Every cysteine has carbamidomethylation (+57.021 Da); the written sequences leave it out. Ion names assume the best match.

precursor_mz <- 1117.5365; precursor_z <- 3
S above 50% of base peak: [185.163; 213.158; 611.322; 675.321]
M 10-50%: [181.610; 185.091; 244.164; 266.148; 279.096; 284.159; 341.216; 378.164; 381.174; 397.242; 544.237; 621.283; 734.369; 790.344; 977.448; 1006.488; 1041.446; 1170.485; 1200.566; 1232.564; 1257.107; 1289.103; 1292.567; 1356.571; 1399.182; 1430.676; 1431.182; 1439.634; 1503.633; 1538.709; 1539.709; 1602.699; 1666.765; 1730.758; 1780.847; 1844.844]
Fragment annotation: int(PS) 185.091, a2 185.163, b2 213.158, int(PSV-18) 266.148, int(YD) 279.096, int(PSV) 284.159, int(LQV) 341.216, int(VYD) 378.164, int(PSVI) 397.242, y6-64 611.322, y6 675.321, y7 790.344, y9-64 977.448, y9 1041.446, y10 1170.485, y20-64^2 1200.566, y20^2 1232.564, y21-64^2 1257.107, y21^2 1289.103, y11-64 1292.567, y11 1356.571, y24^2 1430.676, y24^2 isotope 1431.182, y12-64 1439.634, y12 1503.633, y13-64 1538.709, y13-64 isotope 1539.709, y13 1602.699, y14-64 1666.765, y14 1730.758
Match: IVYDPSVISYEQLLQVFWENHDPAQGM(+15.99)R 90%
Explained intensity: 84%; Cleavages seen: 12 of 27; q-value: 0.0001; Residues the ladder does not order: I1-V2, Y3-D4, P5-V7, S9-L14, N20-H21, P23-R28

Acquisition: The digestion used trypsin. Spectra were acquired by HCD fragmentation; the instrument was Orbitrap Fusion Lumos.